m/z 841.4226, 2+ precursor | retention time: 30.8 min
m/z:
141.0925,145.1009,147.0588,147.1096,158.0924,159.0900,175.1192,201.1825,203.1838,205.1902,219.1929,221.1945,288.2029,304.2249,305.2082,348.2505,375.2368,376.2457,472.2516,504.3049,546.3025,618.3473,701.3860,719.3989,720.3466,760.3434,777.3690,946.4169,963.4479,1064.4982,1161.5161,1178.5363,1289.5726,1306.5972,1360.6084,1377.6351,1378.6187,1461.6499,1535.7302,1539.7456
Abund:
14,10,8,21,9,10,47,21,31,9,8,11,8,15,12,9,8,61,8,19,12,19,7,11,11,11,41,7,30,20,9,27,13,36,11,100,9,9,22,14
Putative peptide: [iTRAQ8plex]-AQNTWGC[Propionamide]GNSLR
Assignment confidence: 90%
Alternatives: none
Modifications: an iTRAQ 8-plex tag on the N-terminus and propionamide on C7 | Elemental formula: C63[13C]7H112N23[15N]O22S | Monoisotopic mass: 1680.8309 Da | Error: -0.1 ppm | Matched intensity: 57% | Bond coverage: 10 of 11 | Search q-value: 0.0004 | Residues the ladder does not order: G8-N9
Annotation: y1-NH3 158.0924 | W immonium 159.0900 | y1 175.1192 | y2 288.2029 | a1 348.2505 | y3 375.2368 | b1 376.2457 | y4-NH3 472.2516 | b2 504.3049 | y5 546.3025 | b3 618.3473 | b4-H2O 701.3860 | b4 719.3989 | y6 720.3466 | y7-NH3 760.3434 | y7 777.3690 | y8-NH3 946.4169 | y8 963.4479 | y9 1064.4982 | y10-NH3 1161.5161 | y10 1178.5363 | y11-NH3 1289.5726 | y11 1306.5972

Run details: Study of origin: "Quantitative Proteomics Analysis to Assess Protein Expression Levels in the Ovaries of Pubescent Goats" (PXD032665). Sample organism: Capra hircus. Experimental condition: strain: Anhui white goat; material: ovary; itraq mix: prepubertal and pubertal ovaries. Peptides were generated by digestion with trypsin. Acquisition instrument: Q Exactive HF.